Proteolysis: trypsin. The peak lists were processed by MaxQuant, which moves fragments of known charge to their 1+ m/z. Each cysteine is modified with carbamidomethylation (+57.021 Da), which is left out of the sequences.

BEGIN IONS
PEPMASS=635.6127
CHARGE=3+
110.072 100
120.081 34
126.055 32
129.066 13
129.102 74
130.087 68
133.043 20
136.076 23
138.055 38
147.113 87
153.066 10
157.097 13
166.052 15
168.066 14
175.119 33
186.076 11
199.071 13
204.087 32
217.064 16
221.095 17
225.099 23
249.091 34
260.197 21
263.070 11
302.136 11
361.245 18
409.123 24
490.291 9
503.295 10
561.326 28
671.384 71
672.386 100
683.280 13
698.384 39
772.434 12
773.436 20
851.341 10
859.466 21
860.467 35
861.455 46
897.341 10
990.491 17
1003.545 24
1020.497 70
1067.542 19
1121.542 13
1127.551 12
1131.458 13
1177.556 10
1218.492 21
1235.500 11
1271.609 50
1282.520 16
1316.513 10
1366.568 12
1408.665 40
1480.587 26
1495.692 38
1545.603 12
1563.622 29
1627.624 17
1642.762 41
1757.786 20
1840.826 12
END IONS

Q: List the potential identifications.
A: M[Oxidation]N[Deamidated]FSHGSHEYHAETIK (near certain, 99%)

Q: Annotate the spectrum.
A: immonium H (110.072); y_1 (147.113); y_1-H2O (129.102); y_1-NH3 (130.087); y_11 (1271.609); y_7 (861.455); y_14 (1642.762); y_12 (1408.665); y_6 (698.384); y_13 (1495.692); immonium F (120.081); y_5 (561.326); b_13-CH4SO (1480.587); int SH (225.099); immonium Y (136.076); y_2 (260.197); y_15 (1757.786); y_3 (361.245); b_14-H2O (1627.624); y_8 (990.491); b_2-CH4SO (199.071); y_9 (1127.551); int AET (302.136); b_2 (263.070); b_8-H2O (897.341); b_8-CH4SO (851.341); y_4 (490.291)

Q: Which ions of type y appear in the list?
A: y1, y2, y3, y4, y5, y6, y7, y8, y9, y11, y12, y13, y14 and y15.

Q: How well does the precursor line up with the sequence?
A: Calculated m/z: 635.6126; error: +0.2 ppm.